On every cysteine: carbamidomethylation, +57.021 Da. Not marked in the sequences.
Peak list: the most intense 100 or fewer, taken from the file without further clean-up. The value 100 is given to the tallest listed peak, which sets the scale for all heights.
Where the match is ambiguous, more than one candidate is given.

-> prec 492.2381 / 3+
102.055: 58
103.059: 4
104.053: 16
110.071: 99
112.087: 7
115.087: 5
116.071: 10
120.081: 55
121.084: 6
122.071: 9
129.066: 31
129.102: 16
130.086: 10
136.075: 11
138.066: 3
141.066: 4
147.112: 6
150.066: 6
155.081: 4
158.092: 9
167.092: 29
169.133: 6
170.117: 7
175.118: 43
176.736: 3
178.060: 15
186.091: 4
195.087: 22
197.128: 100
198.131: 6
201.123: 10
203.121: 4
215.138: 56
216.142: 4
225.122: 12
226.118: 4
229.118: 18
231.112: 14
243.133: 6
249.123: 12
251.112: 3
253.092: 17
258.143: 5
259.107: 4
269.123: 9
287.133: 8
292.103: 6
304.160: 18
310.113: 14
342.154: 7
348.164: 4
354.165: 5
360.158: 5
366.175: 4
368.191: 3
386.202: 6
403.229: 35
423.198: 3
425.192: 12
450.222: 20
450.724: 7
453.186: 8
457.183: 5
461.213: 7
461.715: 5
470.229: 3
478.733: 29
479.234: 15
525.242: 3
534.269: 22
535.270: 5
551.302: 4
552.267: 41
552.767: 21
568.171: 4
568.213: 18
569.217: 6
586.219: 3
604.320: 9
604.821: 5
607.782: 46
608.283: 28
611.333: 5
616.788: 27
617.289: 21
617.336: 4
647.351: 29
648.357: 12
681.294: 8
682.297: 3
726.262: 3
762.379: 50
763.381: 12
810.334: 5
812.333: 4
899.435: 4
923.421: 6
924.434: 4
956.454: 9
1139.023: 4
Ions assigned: y1 +R 175.118 | y2 +E 304.160 | y3 +V 403.229 | y4 +M 534.269 | y5 +L 647.351 | y6 +D 762.379 | y7 +H 899.435 | y7(2+) 450.222 | y8 +G 956.454 | y8(2+) 478.733 | y9(2+) +F 552.267 | y10(2+) +E 616.788 | b2 +EI 243.133 | y1-NH3 158.092 | y2-NH3 287.133 | y3-NH3 386.202 | y10-H2O(2+) 607.782 | b2-H2O 225.122 | b3-H2O 354.165 | b7-H2O 810.334 | b8-H2O 923.421 | a1 102.055 | a2 215.138 | GH-CO internal 167.092 | GH internal 195.087 | DL-CO internal 201.123 | DL internal 229.118 | HD internal 253.092 | GHD internal 310.113 | FGH internal 342.154 | DLM internal 360.158 | HDL internal 366.175 | GHDL internal 423.198 | FGHD internal 457.183 | immonium M 104.053 | immonium H 110.071 | immonium R-NH3 112.087 | immonium F 120.081 | a1 iso1 103.059 | immonium F iso1 121.084 | a2 iso1 216.142 | y7(2+) iso1 450.724 | y8(2+) iso1 479.234 | y4 iso1 535.270 | y9(2+) iso1 552.767 | y10-H2O(2+) iso1 608.283 | y10(2+) iso1 617.289 | y5 iso1 648.357 | y6 iso1 763.381
Ranked matches:
* EIEFGHDLMVER [99%]
Elemental formula: C64H99N17O21S
Monoisotopic mass: 1473.6922 Da
Error: +0.2 ppm
Intensity explained: 69%
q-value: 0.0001
Neutral mass: 1473.692 Da
Residues the ladder does not order: E1-I2

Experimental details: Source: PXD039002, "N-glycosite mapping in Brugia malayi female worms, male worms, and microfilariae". Sample origin: Brugia malayi. Conditions of this sample: material: whole worms; time: adult male; treatment: PNGase F deglycosylation in 18O water; extract: total tryptic peptides (no enrichment). Protease for the digest: trypsin. Analysis was carried out on Q Exactive.